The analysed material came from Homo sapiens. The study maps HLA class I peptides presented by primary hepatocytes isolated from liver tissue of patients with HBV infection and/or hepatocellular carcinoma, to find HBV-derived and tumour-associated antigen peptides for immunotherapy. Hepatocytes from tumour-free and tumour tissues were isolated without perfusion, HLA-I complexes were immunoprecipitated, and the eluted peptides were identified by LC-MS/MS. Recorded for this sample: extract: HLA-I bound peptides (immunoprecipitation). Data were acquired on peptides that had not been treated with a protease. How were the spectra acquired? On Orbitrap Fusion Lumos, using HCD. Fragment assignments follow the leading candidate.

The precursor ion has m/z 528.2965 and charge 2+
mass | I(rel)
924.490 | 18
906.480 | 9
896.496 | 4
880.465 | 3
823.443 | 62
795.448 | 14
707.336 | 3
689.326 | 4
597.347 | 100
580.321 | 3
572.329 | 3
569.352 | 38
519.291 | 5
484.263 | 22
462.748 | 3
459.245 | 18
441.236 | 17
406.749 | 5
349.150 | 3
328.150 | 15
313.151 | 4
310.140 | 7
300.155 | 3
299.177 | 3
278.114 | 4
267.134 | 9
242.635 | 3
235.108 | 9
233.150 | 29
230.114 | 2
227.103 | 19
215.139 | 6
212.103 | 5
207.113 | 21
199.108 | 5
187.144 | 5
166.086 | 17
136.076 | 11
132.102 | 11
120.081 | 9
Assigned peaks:
m/z 597.35: b5
m/z 823.44: b7
m/z 569.35: a5
m/z 233.15: y2
m/z 484.26: b4
m/z 227.10: internal PE
m/z 924.49: b8
m/z 459.25: y4
m/z 441.24: y4-H2O
m/z 328.15: internal PET
m/z 795.45: a7
m/z 132.10: y1
m/z 906.48: b8-H2O
m/z 310.14: internal PET-H2O
m/z 215.14: y2-H2O
m/z 199.11: internal PE-CO
m/z 519.29: precursor-H2O²⁺
m/z 896.50: a8
m/z 462.75: b8²⁺
m/z 299.18: b5²⁺
m/z 242.64: b4²⁺
m/z 572.33: y5
m/z 580.32: b5-NH3
Best candidate: RQAQLPETI 0.99
Molecular formula: C45H78N14O15
Monoisotopic mass: 1054.5771 Da
Precursor mass error: +1.3 ppm
Matched intensity: 78%
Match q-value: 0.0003
Measured neutral mass: 1054.578 Da
Stretches of unproven order: R1-Q4, P6-E7